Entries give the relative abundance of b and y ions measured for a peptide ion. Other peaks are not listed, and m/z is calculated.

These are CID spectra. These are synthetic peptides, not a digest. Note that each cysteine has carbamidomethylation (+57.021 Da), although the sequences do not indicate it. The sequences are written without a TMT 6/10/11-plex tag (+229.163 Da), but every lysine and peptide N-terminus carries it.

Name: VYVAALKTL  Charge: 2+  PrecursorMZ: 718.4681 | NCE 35
329.239	320	b1
492.302	370	b2
590.407	260	y3
591.370	450	b3
602.397	999	b7(2+)
652.921	509	b8(2+)
662.407	669	b4
703.492	220	y4
733.445	210	b5
774.529	300	y5
845.566	549	y6
846.529	320	b6
944.634	290	y7
1107.698	649	y8

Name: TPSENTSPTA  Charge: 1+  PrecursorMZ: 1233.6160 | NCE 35
428.271	30	b2
515.303	40	b3
644.345	210	b4
758.388	250	b5
859.436	380	b6
903.405	350	y9
946.468	999	b7
1043.521	10	b8
1144.568	180	b9

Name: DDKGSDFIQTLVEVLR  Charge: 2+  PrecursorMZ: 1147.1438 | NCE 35
345.197	57	b1
387.271	114	y3
460.224	257	b2
516.314	86	y4
615.382	57	y5
728.466	86	y6
732.890	114	b9(2+)
783.414	114	b10(2+)
817.482	143	b3
829.514	114	y7
874.503	57	b4
889.490	200	b12(2+)
954.012	428	b13(2+)
957.573	143	y8
961.535	57	b5
975.049	200	y15(2+)
1060.088	257	b15(2+)
1070.657	400	y9
1076.562	999	b6
1217.725	942	y10
1223.631	86	b7
1332.752	57	y11
1336.715	86	b8
1419.784	57	y12
1464.773	57	b9
1476.806	114	y13
1678.905	86	b11
1777.974	57	b12
1834.064	114	y14
1907.016	57	b13

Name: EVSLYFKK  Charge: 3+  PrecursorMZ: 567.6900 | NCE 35
359.213	320	b1
367.270	70	y2(2+)
376.276	230	y1
440.805	190	y3(2+)
458.281	180	b2
522.336	240	y4(2+)
545.313	140	b3
578.878	100	y5(2+)
622.394	579	y6(2+)
658.397	180	b4
663.397	310	b7(2+)
671.929	999	y7(2+)
733.534	60	y2
821.461	140	b5
880.602	100	y3
968.529	60	b6
1043.665	50	y4
1243.781	20	y6